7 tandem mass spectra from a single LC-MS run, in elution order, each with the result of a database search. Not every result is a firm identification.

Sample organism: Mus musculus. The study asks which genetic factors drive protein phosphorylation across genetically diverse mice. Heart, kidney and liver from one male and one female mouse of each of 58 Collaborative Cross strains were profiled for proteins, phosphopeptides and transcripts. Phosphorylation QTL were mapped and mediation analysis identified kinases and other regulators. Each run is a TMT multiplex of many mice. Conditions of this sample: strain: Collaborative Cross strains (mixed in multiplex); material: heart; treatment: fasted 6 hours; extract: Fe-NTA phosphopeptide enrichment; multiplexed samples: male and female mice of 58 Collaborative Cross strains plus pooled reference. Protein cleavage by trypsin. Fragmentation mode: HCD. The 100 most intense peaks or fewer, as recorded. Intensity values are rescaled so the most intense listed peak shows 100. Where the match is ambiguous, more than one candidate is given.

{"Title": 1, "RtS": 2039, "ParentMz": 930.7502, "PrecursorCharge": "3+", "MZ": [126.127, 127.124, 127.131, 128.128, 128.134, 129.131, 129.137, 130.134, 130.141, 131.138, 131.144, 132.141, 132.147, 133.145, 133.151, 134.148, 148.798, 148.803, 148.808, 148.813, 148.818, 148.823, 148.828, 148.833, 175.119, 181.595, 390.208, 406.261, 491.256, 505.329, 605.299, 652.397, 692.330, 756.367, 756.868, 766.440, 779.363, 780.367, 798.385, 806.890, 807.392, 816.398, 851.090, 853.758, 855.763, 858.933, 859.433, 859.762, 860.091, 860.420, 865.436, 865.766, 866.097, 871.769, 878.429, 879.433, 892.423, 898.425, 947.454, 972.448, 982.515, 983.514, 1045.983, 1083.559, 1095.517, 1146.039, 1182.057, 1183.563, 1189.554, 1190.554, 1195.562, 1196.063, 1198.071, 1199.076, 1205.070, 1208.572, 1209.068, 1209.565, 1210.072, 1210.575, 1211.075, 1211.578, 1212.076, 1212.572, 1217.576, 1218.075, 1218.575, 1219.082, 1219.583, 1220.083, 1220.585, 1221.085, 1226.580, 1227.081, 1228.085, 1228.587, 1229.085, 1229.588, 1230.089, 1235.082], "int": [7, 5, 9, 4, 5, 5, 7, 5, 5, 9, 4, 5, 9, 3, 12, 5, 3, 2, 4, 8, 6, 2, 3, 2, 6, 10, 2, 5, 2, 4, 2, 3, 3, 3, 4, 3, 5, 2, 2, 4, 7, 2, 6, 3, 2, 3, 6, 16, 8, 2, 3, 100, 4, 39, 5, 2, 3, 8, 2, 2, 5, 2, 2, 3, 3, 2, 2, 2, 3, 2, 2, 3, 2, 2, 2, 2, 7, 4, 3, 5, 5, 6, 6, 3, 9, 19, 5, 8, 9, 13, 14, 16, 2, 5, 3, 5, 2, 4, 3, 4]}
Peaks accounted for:
ion	m/z
reporter ion	133.15
reporter ion	127.13
reporter ion	131.14
reporter ion	132.15
reporter ion	126.13
reporter ion	129.14
y1	175.12
reporter ion	128.13
y7	779.36
reporter ion	129.13
reporter ion	130.13
b6	982.52
b1	406.26
y8	878.43
reporter ion	134.15
reporter ion	127.12
reporter ion	130.14
reporter ion	132.14
reporter ion	128.13
reporter ion	131.14
b2	505.33
reporter ion	133.15
y6	692.33
b3	652.40
b4	766.44
y11-H3PO4	1189.55
b6 isotope	983.51
y7 isotope	780.37
y9-H3PO4	947.45
y3	390.21
y8 isotope	879.43
y11-H3PO4 isotope	1190.55
y4	491.26
y5	605.30
Candidate: [TMTpro]-TVFNSET[Phospho]PSRQNS[Phospho]VSSNTSQR
Probability: 0.50
Close rivals: [TMTpro]-TVFNSETPS[Phospho]RQNS[Phospho]VSSNTSQR 0.45
The peaks do not settle the modification site.
Source protein: Target of Myb1 membrane trafficking protein (Tom1, O88746) | Residues: 168-188 | Precursor neutral mass: 2789.229 Da

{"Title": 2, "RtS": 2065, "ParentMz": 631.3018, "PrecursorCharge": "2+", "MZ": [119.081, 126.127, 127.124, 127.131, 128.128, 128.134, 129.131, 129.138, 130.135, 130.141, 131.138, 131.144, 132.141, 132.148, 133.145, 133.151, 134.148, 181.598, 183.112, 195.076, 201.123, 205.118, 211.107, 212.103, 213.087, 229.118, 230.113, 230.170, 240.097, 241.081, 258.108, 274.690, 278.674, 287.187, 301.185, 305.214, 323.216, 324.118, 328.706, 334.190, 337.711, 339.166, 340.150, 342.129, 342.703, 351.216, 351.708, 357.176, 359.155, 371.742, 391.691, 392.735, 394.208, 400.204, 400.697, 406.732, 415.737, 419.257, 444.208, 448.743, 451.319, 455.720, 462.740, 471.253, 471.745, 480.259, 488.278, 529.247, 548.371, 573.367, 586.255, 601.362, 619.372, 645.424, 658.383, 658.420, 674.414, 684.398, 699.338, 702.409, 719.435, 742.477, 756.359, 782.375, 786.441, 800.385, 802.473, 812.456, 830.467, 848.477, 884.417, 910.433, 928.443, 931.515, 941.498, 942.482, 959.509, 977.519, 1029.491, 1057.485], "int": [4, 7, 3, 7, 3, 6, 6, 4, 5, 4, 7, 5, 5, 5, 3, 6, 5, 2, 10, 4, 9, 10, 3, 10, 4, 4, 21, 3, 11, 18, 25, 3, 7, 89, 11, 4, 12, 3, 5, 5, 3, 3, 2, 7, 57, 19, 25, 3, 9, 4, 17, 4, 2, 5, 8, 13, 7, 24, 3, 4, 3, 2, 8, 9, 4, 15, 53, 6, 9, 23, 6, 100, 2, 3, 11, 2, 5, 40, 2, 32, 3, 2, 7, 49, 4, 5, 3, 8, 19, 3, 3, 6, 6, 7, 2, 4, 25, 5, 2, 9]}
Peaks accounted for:
ion	m/z
b3-H3PO4	601.36
b2-H3PO4	488.28
b4-H2O	782.38
b4-H3PO4	702.41
b6-H3PO4	959.51
b1	419.26
b5-H3PO4	830.47
y2	205.12
b6	1057.49
int. TQE	359.16
reporter ion	126.13
reporter ion	127.13
reporter ion	131.14
b5	928.44
b5-H2O	910.43
reporter ion	129.13
reporter ion	133.15
reporter ion	128.13
b2	586.26
reporter ion	134.15
reporter ion	130.14
reporter ion	131.14
reporter ion	132.15
b4	800.39
reporter ion	132.14
reporter ion	129.14
reporter ion	130.14
tag ion	305.21
reporter ion	133.15
reporter ion	128.13
reporter ion	127.12
int. QEV	357.18
int. QEV-H2O	339.17
y4-H2O	444.21
a6	1029.49
b3	699.34
Candidate: [TMTpro]-NS[Phospho]LTQEVS
Probability: 0.99
PTMs: a TMTpro tag on the N-terminus and phosphorylation on S2 | Error: -2.6 ppm | Source protein: Complement component receptor 1-like protein (Cr1l, Q64735) | Residues: 476-483 | Precursor neutral mass: 1260.589 Da

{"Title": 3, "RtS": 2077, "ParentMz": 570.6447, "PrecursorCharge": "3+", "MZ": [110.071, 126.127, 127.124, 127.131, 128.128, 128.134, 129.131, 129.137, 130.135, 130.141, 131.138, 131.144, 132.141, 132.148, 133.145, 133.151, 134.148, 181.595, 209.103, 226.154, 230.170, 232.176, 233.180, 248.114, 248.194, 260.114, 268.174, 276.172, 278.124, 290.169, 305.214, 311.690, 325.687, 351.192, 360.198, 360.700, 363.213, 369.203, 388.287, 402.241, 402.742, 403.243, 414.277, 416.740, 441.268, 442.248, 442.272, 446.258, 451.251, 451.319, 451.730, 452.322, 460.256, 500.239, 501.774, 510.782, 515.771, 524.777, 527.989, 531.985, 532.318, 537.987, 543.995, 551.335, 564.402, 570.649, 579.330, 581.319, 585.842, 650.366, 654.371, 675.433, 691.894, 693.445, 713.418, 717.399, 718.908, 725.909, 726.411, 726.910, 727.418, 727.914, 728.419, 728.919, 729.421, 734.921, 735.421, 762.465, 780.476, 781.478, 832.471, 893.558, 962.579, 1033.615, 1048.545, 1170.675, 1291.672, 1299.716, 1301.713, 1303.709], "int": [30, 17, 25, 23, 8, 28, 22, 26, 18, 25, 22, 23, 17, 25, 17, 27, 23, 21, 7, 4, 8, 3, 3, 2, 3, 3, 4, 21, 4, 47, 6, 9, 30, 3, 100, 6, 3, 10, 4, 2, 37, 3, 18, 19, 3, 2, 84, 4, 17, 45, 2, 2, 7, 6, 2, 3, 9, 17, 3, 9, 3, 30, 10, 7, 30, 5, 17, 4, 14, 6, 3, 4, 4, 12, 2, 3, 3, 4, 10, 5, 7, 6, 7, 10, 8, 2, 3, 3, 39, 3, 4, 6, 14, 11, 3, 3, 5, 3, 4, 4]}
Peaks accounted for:
ion	m/z
b4-H3PO4 2+	360.20
b1	442.27
b2 2+	290.17
y1	451.32
y4	780.48
y2	564.40
parent-H3PO4 3+	537.99
imm. H	110.07
b3 2+	325.69
reporter ion	128.13
reporter ion	133.15
reporter ion	129.14
reporter ion	127.12
reporter ion	132.15
reporter ion	130.14
reporter ion	134.15
reporter ion	131.14
reporter ion	127.13
reporter ion	129.13
reporter ion	131.14
b5-H3PO4 2+	416.74
reporter ion	130.14
a1	414.28
b2	579.33
reporter ion	133.15
reporter ion	132.14
reporter ion	126.13
b7-H3PO4 2+	524.78
y6-H3PO4	962.58
y8-H3PO4 2+	585.84
y3	693.45
y7-H3PO4	1033.62
reporter ion	128.13
a2	551.34
int. HA	209.10
b6-H3PO4 2+	460.26
y5	893.56
b6-H2O 2+	500.24
b3	650.37
tag ion	305.21
b4-H3PO4 2+ isotope	360.70
y3-H2O	675.43
b8-H3PO4 2+	581.32
b5-H3PO4	832.47
y4 isotope	781.48
b7-H3PO4	1048.55
y4-H2O	762.47
y8-H3PO4	1170.68
y1 isotope	452.32
Candidate: [TMTpro]-HHAS[Phospho]ISELK[TMTpro]
Probability: 0.99
PTMs: a TMTpro tag on the N-terminus, phosphorylation on S4 and a TMTpro tag on K9 | Error: -2.1 ppm | Source protein: Protein 4.1 (Epb41, P48193) | Residues: 675-683 | Precursor neutral mass: 1708.912 Da

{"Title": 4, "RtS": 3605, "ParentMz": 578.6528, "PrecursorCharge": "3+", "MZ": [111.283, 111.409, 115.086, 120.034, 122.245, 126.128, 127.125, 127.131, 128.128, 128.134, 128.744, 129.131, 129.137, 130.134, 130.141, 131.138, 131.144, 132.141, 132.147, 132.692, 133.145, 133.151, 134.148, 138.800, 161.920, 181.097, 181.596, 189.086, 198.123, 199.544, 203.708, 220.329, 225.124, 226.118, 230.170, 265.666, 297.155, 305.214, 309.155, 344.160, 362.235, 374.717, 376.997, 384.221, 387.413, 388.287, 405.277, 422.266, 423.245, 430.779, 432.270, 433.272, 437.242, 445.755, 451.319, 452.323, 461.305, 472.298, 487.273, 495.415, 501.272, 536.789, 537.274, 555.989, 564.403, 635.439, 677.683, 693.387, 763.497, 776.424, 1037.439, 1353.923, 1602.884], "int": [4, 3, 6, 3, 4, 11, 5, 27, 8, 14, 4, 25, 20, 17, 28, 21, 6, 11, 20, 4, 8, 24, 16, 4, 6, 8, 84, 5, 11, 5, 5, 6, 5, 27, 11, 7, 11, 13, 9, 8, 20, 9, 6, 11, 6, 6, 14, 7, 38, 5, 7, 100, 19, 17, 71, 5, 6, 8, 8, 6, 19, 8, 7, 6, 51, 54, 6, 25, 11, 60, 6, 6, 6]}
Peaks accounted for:
ion	m/z
b2	433.27
y1	451.32
b5-H3PO4	776.42
y3	635.44
y2	564.40
reporter ion	130.14
int. PQ	226.12
reporter ion	127.13
b4	693.39
reporter ion	129.13
reporter ion	133.15
reporter ion	131.14
reporter ion	132.15
reporter ion	129.14
b1	362.24
reporter ion	130.13
reporter ion	134.15
reporter ion	128.13
a2	405.28
tag ion	305.21
reporter ion	132.14
int. PQA	297.16
int. PQ-CO	198.12
y4	763.50
reporter ion	126.13
reporter ion	133.15
reporter ion	128.13
y6-H3PO4 2+	472.30
y5-NH3 2+	422.27
reporter ion	131.14
reporter ion	127.13
y5 2+	430.78
y1 isotope	452.32
Candidate: [TMTpro]-GAPYT[Phospho]PQALK[TMTpro]
Probability: 0.99
PTMs: a TMTpro tag on the N-terminus, phosphorylation on T5 and a TMTpro tag on K10 | Error: -2.6 ppm | Source protein: Pleckstrin homology domain-containing family O member 1 (Plekho1, Q9JIY0) | Residues: 249-258 | Precursor neutral mass: 1732.937 Da

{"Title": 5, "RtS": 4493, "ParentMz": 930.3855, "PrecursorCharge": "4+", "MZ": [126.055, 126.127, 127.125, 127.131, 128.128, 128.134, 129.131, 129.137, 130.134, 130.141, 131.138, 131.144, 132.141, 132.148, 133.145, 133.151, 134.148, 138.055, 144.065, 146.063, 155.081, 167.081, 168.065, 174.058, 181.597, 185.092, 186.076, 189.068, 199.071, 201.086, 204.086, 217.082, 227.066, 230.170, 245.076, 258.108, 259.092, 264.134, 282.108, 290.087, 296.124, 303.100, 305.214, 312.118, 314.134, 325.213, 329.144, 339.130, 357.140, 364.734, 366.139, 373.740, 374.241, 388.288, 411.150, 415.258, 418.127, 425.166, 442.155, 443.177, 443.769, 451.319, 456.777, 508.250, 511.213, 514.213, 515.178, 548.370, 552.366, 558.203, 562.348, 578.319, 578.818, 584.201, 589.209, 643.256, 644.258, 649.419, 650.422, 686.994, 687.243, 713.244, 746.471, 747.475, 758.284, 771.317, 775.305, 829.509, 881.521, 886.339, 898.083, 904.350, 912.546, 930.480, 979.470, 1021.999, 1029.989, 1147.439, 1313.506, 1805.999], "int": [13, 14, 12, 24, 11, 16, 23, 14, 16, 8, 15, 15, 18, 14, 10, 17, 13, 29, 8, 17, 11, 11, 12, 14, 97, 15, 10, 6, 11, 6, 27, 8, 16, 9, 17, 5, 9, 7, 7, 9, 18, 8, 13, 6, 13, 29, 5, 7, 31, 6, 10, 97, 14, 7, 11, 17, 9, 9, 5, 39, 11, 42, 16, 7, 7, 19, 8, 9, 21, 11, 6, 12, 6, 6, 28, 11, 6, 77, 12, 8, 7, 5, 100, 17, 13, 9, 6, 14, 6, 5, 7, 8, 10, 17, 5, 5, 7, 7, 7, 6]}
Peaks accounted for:
ion	m/z
y4	746.47
y4 2+	373.74
y3	649.42
y1	451.32
int. PSEE	443.18
int. PSGD	357.14
y3 2+	325.21
int. PGMGMD	589.21
reporter ion	127.13
reporter ion	129.13
y2	552.37
int. PSEEA	514.21
int. PSE-H2O	296.12
reporter ion	132.14
reporter ion	133.15
y5-H3PO4 2+	415.26
a1	146.06
y4 isotope	747.48
reporter ion	130.13
reporter ion	128.13
reporter ion	131.14
reporter ion	131.14
reporter ion	132.15
reporter ion	129.14
b1	174.06
y5-H3PO4	829.51
y4 2+ isotope	374.24
reporter ion	126.13
reporter ion	134.15
int. PSE	314.13
tag ion	305.21
reporter ion	127.13
y3 isotope	650.42
int. PSEEAE	643.26
reporter ion	128.13
reporter ion	133.15
b3	418.13
reporter ion	130.14
b4	515.18
b2	303.10
int. PSGDPG	511.21
y4-H2O 2+	364.73
b5-H2O	584.20
int. PSEEAE isotope	644.26
int. EAG	258.11
b6-H2O	713.24
int. AEQ	329.14
Candidate: [Acetyl]-MEDPSEEAEQPSGDPGMGMDSVEAGDTT[Phospho]PPTK[TMTpro]
Probability: 0.85
PTMs: acetylation on the N-terminus, phosphorylation on T28 and a TMTpro tag on K32 | Error: -2.4 ppm | Source protein: Phosphatase and actin regulator 4 (Phactr4, Q501J7) | Residues: 1-32 | Precursor neutral mass: 3717.513 Da

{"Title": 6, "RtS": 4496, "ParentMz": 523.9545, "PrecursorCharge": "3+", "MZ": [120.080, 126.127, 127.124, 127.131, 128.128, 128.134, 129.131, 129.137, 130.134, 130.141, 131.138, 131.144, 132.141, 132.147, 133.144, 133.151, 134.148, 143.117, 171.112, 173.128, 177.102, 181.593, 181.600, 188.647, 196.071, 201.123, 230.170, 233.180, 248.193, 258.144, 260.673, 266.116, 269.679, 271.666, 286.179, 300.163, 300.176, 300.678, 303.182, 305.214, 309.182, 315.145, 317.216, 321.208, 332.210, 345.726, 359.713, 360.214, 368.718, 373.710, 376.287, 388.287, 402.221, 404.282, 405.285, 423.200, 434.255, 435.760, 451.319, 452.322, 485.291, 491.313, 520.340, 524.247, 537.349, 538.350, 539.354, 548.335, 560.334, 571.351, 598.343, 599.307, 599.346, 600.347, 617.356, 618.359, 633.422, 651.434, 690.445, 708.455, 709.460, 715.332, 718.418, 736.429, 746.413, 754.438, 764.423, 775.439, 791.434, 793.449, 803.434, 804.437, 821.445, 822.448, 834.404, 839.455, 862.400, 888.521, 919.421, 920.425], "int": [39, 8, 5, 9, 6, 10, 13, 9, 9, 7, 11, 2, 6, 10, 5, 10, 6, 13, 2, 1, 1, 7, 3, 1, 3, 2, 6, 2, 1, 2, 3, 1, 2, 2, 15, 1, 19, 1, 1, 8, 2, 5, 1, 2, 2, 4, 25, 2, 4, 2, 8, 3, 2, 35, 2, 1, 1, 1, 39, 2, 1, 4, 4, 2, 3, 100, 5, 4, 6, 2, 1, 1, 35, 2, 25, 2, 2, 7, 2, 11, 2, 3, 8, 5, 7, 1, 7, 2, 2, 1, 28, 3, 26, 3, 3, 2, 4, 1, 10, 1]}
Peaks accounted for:
ion	m/z
y2	538.35
y1	451.32
imm. F	120.08
b1	404.28
b6-H3PO4	821.45
b4-H3PO4	617.36
int. GL-CO	143.12
reporter ion	129.13
y4	708.46
reporter ion	131.14
reporter ion	133.15
b6	919.42
reporter ion	132.15
reporter ion	128.13
reporter ion	130.13
reporter ion	127.13
reporter ion	129.14
reporter ion	126.13
a1	376.29
tag ion	305.21
y3	651.43
b5-H3PO4	764.42
reporter ion	130.14
b3-H3PO4	560.33
reporter ion	134.15
reporter ion	132.14
reporter ion	128.13
reporter ion	127.12
y2 isotope	539.35
reporter ion	133.14
b2	491.31
y4-H2O 2+	345.73
b5	862.40
y2-H2O	520.34
a5	834.40
b4	715.33
y2-H2O 2+	260.67
b6-H3PO4 isotope	822.45
int. GL	171.11
reporter ion	131.14
int. GLS	258.14
y2 2+	269.68
y1 isotope	452.32
b4-H3PO4 isotope	618.36
y3-H2O	633.42
y4-H2O	690.45
y4 isotope	709.46
b1 isotope	405.29
int. LS	201.12
int. LS-CO	173.13
y3-H2O 2+	317.22
b6 isotope	920.43
Candidate: [TMTpro]-VSS[Phospho]GFGLSK[TMTpro]
Probability: 0.98
PTMs: a TMTpro tag on the N-terminus, phosphorylation on S3 and a TMTpro tag on K9 | Error: -2.8 ppm | Source protein: WD repeat and FYVE domain-containing protein 3 (Wdfy3, Q6VNB8) | Residues: 2275-2283 | Precursor neutral mass: 1568.842 Da

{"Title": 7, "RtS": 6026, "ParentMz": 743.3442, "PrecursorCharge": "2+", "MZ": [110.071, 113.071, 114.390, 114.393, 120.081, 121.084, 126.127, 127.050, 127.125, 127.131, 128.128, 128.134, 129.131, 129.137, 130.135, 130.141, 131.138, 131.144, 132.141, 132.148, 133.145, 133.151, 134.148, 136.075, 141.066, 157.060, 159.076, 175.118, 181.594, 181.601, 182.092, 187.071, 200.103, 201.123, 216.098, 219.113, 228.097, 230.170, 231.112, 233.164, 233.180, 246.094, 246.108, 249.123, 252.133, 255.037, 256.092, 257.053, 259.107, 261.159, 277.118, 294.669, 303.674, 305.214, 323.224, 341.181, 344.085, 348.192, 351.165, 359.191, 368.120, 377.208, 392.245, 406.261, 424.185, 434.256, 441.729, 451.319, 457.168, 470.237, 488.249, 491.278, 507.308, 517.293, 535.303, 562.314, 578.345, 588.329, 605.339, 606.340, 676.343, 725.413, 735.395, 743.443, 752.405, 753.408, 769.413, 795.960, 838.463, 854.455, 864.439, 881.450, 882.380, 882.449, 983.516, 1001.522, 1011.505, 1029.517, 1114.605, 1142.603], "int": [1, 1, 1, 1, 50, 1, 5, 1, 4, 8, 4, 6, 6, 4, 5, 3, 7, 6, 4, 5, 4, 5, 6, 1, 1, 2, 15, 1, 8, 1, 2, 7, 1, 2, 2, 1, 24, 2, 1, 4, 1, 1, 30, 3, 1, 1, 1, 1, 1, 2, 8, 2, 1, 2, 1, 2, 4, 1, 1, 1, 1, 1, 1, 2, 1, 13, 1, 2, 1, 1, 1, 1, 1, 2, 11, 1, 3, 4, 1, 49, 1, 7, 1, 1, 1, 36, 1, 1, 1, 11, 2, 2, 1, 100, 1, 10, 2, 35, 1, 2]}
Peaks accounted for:
ion	m/z
b5	882.45
imm. F	120.08
b3	606.34
b4	753.41
b6	1029.52
y3-H3PO4	246.11
y2-H3PO4	159.08
b1	434.26
b2	535.30
a5	854.46
a6	1001.52
int. FE	277.12
reporter ion	127.13
a4	725.41
reporter ion	131.14
reporter ion	128.13
reporter ion	131.14
reporter ion	134.15
reporter ion	129.13
reporter ion	133.15
reporter ion	130.14
reporter ion	132.15
reporter ion	126.13
reporter ion	133.15
y3	344.09
int. FL-CO	233.16
b3-H2O	588.33
reporter ion	129.14
reporter ion	132.14
reporter ion	128.13
reporter ion	127.13
reporter ion	130.14
a3	578.35
int. FE-CO	249.12
b7	1142.60
tag ion	305.21
int. FL	261.16
a1	406.26
b5-H2O	864.44
b6-H2O	1011.51
int. LS	201.12
b2-H2O	517.29
y4	457.17
a7	1114.61
a2	507.31
b4-H2O	735.40
int. SS[Phospho]	255.04
y2	257.05
int. FEF	424.19
y4-H3PO4	359.19
imm. F isotope	121.08
int. FE-H2O	259.11
int. FLS	348.19
int. LSS[Phospho]	368.12
int. AF	219.11
Candidate: [TMTpro]-ETAFEFLSS[Phospho]A
Probability: 0.90
Close rivals: [TMTpro]-ETAFEFLS[Phospho]SA 0.05
The peaks do not settle the modification site.
PTMs: a TMTpro tag on the N-terminus and phosphorylation on S9 | Error: -1.5 ppm | Source protein: Malate dehydrogenase, cytoplasmic (Mdh1, P14152) | Residues: 325-334 | Precursor neutral mass: 1484.674 Da